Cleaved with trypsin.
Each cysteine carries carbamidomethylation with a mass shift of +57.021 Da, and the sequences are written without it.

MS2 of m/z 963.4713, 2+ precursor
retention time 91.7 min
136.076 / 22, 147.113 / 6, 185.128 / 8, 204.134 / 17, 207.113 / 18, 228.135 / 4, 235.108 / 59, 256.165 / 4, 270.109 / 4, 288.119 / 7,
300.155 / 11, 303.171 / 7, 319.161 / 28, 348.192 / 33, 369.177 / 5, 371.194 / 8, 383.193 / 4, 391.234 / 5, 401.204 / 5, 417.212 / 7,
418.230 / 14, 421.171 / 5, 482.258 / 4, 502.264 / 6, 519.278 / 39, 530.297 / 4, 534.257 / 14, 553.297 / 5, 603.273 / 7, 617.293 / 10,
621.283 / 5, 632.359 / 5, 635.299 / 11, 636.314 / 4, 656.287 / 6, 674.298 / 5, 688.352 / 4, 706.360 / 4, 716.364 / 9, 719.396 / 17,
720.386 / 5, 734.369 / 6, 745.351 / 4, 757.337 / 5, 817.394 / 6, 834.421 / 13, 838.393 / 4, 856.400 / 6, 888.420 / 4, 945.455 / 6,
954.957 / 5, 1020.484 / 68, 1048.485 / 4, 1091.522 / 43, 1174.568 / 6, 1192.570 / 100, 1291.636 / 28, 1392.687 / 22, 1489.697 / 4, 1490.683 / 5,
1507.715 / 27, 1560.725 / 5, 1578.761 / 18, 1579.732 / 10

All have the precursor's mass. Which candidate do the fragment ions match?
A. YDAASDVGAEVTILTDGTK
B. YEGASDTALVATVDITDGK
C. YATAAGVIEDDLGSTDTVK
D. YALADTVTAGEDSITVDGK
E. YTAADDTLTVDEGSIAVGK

D, that is, YALADTVTAGEDSITVDGK.

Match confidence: 99%
Peak labels:
136.076: Imm-Y
147.113: y(1)
185.128: internal AL
204.134: y(2)
207.113: a(2)
235.108: b(2)
256.165: internal ALA
270.109: internal ADT-H2O
288.119: internal ADT
300.155: internal LAD
319.161: y(3)
348.192: b(3)
371.194: internal ALAD
401.204: y(4)-NH3
418.230: y(4)
519.278: y(5)
534.257: b(5)
617.293: b(6)-H2O
632.359: y(6)
635.299: b(6)
716.364: b(7)-H2O
719.396: y(7)
734.369: b(7)
745.351: y(15)-H2O 2+
834.421: y(8)
954.957: prec-NH3 2+
1020.484: y(10)
1091.522: y(11)
1174.568: y(12)-H2O
1192.570: y(12)
1291.636: y(13)
1392.687: y(14)
1489.697: y(15)-H2O
1507.715: y(15)
1578.761: y(16)